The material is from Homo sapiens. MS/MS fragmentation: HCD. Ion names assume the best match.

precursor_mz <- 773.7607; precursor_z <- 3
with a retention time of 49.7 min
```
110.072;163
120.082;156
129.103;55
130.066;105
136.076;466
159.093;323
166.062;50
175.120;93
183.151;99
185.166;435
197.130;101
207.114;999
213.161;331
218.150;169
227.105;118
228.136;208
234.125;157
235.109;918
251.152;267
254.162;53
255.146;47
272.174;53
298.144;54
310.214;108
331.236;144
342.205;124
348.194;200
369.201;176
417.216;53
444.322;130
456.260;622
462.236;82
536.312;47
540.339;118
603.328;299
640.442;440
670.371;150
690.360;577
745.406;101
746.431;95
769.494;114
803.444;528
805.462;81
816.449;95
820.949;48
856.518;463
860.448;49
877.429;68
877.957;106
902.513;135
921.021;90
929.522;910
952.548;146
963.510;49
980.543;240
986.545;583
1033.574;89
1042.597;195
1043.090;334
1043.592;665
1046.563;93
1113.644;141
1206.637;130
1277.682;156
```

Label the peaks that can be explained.
207.114: a2, 235.109: b2, 929.522: y17^2, 1043.592: y19^2 isotope, 986.545: y18^2, 136.076: immonium Y, 856.518: y8, 640.442: y6, 185.166: int VL-28, 1043.090: y19^2, 213.161: int VL, 159.093: immonium W, 980.543: b9, 228.136: int LN, 348.194: b3, 1042.597: y9, 218.150: y2, 1277.682: b12, 670.371: y12^2, 952.548: a9, 331.236: y3, 1113.644: y10, 444.322: y4, 1206.637: b11, 227.105: int PE, 769.494: y7, 310.214: int PVL, 197.130: int PV, 745.406: y14-18^2, 921.021: y17-17^2, 462.236: b4, 129.103: y1-18, 298.144: int APE, 254.162: int PR, 963.510: b9-17

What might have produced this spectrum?
* AYLNPRPPAPEAWSEPVLLAK, 0.99

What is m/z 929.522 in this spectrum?
The peak at m/z 929.522 is assigned to y17^2, which represents the last 17 residues (PRPPAPEAWSEPVLLAK), charge 2+.

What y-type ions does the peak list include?
y2, y3, y4, y6, y7, y8, y9, y10, y12, y17, y18 and y19.